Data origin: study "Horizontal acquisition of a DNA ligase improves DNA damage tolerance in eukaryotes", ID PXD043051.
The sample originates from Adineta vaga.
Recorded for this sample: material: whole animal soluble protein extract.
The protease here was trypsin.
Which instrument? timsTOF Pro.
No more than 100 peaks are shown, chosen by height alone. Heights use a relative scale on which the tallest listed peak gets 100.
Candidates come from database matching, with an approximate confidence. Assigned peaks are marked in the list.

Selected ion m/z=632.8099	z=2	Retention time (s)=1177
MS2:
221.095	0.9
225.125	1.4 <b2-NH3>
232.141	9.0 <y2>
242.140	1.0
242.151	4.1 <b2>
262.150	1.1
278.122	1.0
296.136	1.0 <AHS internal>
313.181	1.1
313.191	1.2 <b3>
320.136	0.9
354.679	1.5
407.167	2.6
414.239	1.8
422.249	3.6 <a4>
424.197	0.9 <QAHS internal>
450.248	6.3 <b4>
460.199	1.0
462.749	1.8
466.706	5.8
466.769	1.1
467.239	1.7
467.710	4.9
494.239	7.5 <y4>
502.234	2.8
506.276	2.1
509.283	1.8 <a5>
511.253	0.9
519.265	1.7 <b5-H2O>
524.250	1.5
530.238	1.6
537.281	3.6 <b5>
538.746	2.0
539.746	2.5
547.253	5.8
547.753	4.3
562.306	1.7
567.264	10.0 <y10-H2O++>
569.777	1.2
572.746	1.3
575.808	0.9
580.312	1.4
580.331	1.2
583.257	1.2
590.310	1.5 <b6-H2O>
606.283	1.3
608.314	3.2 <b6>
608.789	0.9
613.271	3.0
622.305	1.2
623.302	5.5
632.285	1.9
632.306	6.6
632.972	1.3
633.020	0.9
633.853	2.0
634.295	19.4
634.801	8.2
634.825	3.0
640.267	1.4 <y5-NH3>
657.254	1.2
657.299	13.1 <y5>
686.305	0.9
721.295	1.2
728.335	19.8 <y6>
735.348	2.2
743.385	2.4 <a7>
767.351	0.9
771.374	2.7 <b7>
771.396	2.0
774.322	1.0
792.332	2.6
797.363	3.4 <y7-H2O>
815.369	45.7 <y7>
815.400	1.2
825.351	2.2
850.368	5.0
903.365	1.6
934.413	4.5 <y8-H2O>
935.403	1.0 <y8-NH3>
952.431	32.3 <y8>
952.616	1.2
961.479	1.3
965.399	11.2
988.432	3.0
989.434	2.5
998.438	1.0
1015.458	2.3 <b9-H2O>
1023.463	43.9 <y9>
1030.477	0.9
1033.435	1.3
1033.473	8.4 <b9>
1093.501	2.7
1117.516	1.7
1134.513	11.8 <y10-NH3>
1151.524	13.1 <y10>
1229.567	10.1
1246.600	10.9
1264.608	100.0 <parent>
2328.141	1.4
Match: LQAHSAYFDGR
Assignment confidence: almost certain
Runners-up: nothing close
PTMs: none | Elemental formula: C56H81N17O17 | Precursor error: +4.4 ppm | Intensity explained: 66% | Observed mass: 1263.605 Da | Stretches of unproven order: F8-D9, G10-R11